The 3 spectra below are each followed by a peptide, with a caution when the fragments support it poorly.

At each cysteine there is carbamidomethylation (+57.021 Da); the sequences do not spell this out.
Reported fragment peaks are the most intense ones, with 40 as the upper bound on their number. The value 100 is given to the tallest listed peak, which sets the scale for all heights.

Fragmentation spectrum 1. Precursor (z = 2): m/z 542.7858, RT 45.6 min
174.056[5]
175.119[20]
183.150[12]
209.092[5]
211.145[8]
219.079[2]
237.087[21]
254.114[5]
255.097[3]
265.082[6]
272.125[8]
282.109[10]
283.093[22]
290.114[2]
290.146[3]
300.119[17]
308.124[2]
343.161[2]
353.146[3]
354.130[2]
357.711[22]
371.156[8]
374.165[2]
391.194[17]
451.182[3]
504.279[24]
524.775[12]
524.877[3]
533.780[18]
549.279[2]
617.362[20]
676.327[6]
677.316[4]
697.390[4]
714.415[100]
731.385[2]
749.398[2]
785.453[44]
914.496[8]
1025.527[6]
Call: [Acetyl]-QEAPLITDR
Reliability: 0.70
Peak identities: y1 = 175.119; PL-CO internal = 183.150; PL internal = 211.145; a2 = 272.125; b2-H2O = 282.109; b2-NH3 = 283.093; y2 = 290.146; b2 = 300.119; a3 = 343.161; b3-H2O = 353.146; b3-NH3 = 354.130; y6++ = 357.711; b3 = 371.156; y3-NH3 = 374.165; y3 = 391.194; b4-NH3 = 451.182; y4 = 504.279; parent-H2O++ = 533.780; y5 = 617.362; y6-NH3 = 697.390; y6 = 714.415; y7 = 785.453; y8 = 914.496

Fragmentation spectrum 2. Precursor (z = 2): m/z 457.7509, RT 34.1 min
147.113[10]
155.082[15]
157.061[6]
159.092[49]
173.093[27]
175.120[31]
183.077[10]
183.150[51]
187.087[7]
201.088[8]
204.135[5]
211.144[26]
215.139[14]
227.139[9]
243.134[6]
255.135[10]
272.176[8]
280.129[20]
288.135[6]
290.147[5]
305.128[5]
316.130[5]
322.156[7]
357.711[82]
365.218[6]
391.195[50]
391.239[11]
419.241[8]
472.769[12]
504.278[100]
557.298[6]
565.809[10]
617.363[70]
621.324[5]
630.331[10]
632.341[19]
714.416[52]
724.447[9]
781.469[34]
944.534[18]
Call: EAPLITDR
Reliability: 0.99
Modifications: none
Explained intensity: 65%
Cleavages seen: 6 of 7
Source protein: Cytochrome b559 subunit alpha (psbE, P48268)
Position in protein: 62-69
Residues the ladder does not order: E1-A2
Peak identities: a2 = 173.093; y1 = 175.120; b2-H2O = 183.077; PL-CO internal = 183.150; b2 = 201.088; PL internal = 211.144; IT internal = 215.139; b3-H2O = 280.129; y2 = 290.147; y6++ = 357.711; y3 = 391.195; y4 = 504.278; y5 = 617.363; y6 = 714.416

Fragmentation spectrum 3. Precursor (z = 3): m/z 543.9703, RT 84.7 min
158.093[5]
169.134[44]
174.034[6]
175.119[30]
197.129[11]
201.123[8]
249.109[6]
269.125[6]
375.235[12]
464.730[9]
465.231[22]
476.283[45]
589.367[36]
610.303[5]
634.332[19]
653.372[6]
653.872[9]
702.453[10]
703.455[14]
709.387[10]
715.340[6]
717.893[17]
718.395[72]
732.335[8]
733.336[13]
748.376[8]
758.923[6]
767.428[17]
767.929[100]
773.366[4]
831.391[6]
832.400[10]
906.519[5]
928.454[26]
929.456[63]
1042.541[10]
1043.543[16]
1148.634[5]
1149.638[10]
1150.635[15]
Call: PVERPFSDILTSIR
Reliability: 0.99
Modifications: none
Explained intensity: 32%
Cleavages seen: 7 of 13
Source protein: Cytochrome b559 subunit alpha (psbE, P48268)
Position in protein: 5-18
Residues the ladder does not order: P1-V2, E3-R4, P5-D8, S12-I13
Peak identities: y1-NH3 = 158.093; a2 = 169.134; y1 = 175.119; b2 = 197.129; y3 = 375.235; b8++ = 464.730; y4 = 476.283; y5 = 589.367; y6 = 702.453; b8 = 928.454; y10 = 1148.634

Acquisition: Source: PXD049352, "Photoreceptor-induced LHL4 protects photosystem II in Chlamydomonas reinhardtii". The origin of the sample is Chlamydomonas reinhardtii. The digest was prepared with trypsin. The mass spectrometer used for acquisition was Orbitrap Exploris 480.